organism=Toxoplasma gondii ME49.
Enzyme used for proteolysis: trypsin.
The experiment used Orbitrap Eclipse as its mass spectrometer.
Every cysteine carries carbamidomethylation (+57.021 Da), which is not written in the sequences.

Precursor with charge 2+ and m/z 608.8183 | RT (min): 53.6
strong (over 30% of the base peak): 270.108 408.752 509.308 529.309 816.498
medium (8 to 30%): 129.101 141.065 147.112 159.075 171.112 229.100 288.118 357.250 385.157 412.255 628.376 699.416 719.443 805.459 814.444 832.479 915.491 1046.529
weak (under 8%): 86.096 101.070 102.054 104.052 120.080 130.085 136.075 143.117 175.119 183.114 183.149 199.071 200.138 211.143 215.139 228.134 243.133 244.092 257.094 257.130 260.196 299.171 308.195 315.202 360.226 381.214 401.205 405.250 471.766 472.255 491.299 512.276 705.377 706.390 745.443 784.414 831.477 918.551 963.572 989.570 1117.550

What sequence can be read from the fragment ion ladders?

The precursor appears at m/z 608.8183 with charge 2+; its neutral mass is 1215.622 Da.

y series | from C-terminus | start H2O + H+ (19.018):
y1 175.119: +156.101 = R
y 529.309: +354.190 = a stretch that the mass alone does not identify
y 628.376: +99.067 = V
y 699.416: +71.040 = A
y 814.444: +115.028 = D
y 915.491: +101.047 = T
y 1046.529: +131.038 = M
y 1117.550: +71.021 = A
From the final y ion to the whole peptide (MH+): 99.08 = V

What the steps support is VAMTDAV(354.190 Da)R; they leave the rest open.

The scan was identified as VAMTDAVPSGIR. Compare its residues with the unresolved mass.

354.190: PSGI, 354.190 by calculation
Peptide mass: 1215.628 Da (calculated).

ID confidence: 0.90
Explained peaks: 86.096 [Imm-L/I], 104.052 [Imm-M], 143.117 [a2], 171.112 [b2], 175.119 [y1], 512.276 [y5-17], 529.309 [y5], 628.376 [y6], 699.416 [y7], 814.444 [y8], 915.491 [y9], 1046.529 [y10], 1117.550 [y11]
Probable co-eluting peptide: ASELPPIPPPAK, 2+, precursor 608.85. Ions: 147.112 [y1], 159.075 [b2], 288.118 [b3], 315.202 [y3], 401.205 [b4], 412.255 [y4], 509.308 [y5], 719.443 [y7], 816.498 [y8]